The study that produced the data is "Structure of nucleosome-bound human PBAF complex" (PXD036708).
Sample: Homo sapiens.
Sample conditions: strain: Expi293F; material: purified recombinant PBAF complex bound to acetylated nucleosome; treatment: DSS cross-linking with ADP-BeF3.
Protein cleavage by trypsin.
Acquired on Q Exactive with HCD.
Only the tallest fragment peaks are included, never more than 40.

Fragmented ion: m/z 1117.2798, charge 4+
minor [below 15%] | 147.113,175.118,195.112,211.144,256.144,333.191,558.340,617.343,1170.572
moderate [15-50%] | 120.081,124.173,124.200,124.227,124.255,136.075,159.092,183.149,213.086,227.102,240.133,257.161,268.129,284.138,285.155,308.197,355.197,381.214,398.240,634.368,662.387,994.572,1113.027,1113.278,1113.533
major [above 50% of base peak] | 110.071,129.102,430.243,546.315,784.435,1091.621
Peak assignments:
- 147.113: y1 +K
- 333.191: y2 +W
- 430.243: y3 +P
- 558.340: y4 +K
- 784.435: y6 +PE
- 994.572: y8 +PI
- 1091.621: y9 +P
- 546.315: y9 2+
- 285.155: b2 +[Carbamidomethyl]-QV
- 398.240: b3 +L
- 634.368: b5 +VH
- 129.102: y1-H2O
- 268.129: b2-NH3
- 381.214: b3-NH3
- 617.343: b5-NH3
- 1170.572: b9-NH3
- 257.161: a2
- 1113.027: parent-NH3 4+
- 183.149: int. PI-CO
- 195.112: int. PP
- 211.144: int. PI
- 213.086: int. PD
- 227.102: int. PE
- 256.144: int. PW-CO
- 284.138: int. PW
- 308.197: int. PPI
- 355.197: int. PEK
- 662.387: int. PPIPEK
- 110.071: immonium H
- 120.081: immonium F
- 136.075: immonium Y
- 159.092: immonium W
- 1113.278: parent-NH3 4+ iso1
- 1113.533: parent-NH3 4+ iso2
Candidate peptides:
* [Carbamidomethyl]-QVLVHWGFYPDSYDTWVHSNDVDAEIEDPPIPEKPWK, probability 25%
* none of these, probability 75%
Observed mass: 4465.090 Da